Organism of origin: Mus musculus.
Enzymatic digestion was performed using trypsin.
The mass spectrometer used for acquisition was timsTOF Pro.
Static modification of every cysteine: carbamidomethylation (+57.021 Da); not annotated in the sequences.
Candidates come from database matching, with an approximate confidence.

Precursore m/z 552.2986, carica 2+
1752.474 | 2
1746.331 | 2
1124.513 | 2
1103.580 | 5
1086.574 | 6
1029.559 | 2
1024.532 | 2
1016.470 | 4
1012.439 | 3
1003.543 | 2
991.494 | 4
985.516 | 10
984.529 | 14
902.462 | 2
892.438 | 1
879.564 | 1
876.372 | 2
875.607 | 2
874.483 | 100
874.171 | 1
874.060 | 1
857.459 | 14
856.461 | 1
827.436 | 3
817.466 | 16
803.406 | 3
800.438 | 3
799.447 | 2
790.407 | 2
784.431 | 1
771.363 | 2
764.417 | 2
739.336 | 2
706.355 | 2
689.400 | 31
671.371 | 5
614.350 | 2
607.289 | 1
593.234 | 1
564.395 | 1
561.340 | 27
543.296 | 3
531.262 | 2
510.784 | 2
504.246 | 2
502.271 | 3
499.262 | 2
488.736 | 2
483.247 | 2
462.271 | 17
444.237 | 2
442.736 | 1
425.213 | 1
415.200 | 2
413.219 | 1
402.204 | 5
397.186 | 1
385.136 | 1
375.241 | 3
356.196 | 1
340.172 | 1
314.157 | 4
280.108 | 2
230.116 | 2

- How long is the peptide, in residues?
  10 residues long.

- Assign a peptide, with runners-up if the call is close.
  TQGQQVSSLR
Probability: 99%

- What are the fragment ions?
  230.116 b2 | 356.196 int(QQV) | 375.241 y3 | 397.186 b4-H2O | 402.204 int(QVSS) | 413.219 int(GQQV) | 415.200 b4 | 462.271 y4 | 543.296 prec-H2O^2+ | 561.340 y5 | 689.400 y6 | 799.447 y7-H2O | 800.438 y7-NH3 | 817.466 y7 | 856.461 y8-H2O | 857.459 y8-NH3 | 874.483 y8 | 984.529 y9-H2O | 985.516 y9-NH3

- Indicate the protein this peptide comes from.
  Enhancer of mRNA-decapping protein 3 (Edc3, Q8K2D3), residues 388 to 397.

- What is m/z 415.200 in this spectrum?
  The peak at m/z 415.200 is assigned to b4, which represents the first 4 residues (TQGQ), charge 1+.

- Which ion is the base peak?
  The peak at m/z 874.483 is y8: the last 8 residues (GQQVSSLR), charge 1+.